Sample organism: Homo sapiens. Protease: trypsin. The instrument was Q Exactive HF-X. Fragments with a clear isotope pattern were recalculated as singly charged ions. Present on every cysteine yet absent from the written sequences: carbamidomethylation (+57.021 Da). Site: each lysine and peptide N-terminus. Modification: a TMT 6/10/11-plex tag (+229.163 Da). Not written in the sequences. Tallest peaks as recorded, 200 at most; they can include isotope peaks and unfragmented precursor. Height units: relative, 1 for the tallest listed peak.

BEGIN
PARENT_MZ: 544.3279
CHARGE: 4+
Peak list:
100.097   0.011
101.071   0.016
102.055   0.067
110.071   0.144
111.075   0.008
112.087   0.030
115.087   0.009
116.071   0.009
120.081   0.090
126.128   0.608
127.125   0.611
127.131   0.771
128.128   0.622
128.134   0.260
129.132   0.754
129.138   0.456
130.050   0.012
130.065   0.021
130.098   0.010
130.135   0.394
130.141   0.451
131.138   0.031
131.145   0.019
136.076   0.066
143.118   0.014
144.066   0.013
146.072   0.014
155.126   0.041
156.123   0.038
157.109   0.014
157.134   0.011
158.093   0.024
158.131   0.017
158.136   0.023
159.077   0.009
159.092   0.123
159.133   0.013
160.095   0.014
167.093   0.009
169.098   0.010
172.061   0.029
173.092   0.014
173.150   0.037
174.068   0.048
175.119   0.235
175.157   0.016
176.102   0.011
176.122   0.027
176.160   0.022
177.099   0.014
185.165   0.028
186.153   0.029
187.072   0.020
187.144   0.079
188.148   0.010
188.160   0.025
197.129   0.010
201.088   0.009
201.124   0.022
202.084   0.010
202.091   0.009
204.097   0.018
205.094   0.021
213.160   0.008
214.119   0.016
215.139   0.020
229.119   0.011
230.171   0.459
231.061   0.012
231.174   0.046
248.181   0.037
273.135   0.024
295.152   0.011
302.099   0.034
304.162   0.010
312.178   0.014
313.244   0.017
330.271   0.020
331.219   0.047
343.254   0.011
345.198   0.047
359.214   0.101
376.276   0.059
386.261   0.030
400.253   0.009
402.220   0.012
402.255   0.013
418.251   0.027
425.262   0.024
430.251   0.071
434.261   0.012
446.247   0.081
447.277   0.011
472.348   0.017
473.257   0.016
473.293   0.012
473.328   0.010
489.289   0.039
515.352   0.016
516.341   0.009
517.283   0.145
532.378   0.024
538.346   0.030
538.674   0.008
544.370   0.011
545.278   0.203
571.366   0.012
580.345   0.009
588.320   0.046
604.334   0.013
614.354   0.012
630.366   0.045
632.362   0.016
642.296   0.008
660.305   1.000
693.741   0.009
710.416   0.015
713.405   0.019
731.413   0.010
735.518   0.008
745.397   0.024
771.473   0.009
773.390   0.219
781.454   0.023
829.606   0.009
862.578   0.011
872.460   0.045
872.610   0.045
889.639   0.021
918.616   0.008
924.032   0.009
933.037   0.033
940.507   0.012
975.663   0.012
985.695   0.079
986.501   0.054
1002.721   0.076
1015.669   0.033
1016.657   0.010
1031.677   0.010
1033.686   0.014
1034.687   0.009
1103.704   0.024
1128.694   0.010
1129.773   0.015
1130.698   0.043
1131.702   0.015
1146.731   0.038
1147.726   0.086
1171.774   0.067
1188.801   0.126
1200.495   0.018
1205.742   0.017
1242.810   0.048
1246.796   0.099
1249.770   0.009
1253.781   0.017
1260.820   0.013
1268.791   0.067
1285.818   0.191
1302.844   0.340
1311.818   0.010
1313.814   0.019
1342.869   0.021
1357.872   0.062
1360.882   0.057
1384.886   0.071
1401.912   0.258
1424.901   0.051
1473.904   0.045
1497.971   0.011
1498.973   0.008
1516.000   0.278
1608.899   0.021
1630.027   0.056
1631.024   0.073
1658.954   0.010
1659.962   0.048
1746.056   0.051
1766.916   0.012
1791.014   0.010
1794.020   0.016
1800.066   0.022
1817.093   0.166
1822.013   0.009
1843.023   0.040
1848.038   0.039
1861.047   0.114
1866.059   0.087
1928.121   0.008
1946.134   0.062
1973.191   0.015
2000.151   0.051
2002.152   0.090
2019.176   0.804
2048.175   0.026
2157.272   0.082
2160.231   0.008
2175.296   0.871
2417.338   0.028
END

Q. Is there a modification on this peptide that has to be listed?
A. Negative.

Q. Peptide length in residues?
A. It has 12 residues.

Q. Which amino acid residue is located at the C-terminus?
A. Arginine, symbol R.

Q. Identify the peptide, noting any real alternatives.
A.
1) EADDIVNWLKKR (99%)

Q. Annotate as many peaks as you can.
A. 660.305 = b4, 127.131 = reporter, 129.132 = reporter, 128.128 = reporter, 127.125 = reporter, 126.128 = reporter, 230.171 = intact tag, 129.138 = reporter, 130.141 = reporter, 130.135 = reporter, 1302.844 = y6, 128.134 = reporter, 1401.912 = y7, 175.119 = y1, 773.390 = b5, 1285.818 = y6-NH3, 517.283 = a3, 1188.801 = y5, 159.092 = imm(W), 359.214 = b1, 985.695 = y4-NH3, 1002.721 = y4, 1631.024 = y9 M+1, 1384.886 = y7-NH3, 430.251 = b2, 1171.774 = y5-NH3, 102.055 = imm(E), 1630.027 = y9, 986.501 = b7, 331.219 = a1, 231.174 = intact tag M+1, 872.610 = y3-NH3, 872.460 = b6, 302.099 = ADD internal, 131.138 = reporter, 112.087 = imm(R-NH3), 176.122 = y1 M+1, 532.378 = y2, 745.397 = a5, 158.093 = y1-NH3, 889.639 = y3, 131.145 = reporter, 515.352 = y2-NH3, 160.095 = imm(W) M+1, 157.109 = y1-H2O, 402.255 = a2, 1497.971 = y8-NH3, 771.473 = NWLK internal, 1498.973 = y8-NH3 M+1, 642.296 = b4-H2O

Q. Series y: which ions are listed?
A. y1, y2, y3, y4, y5, y6, y7 and y9.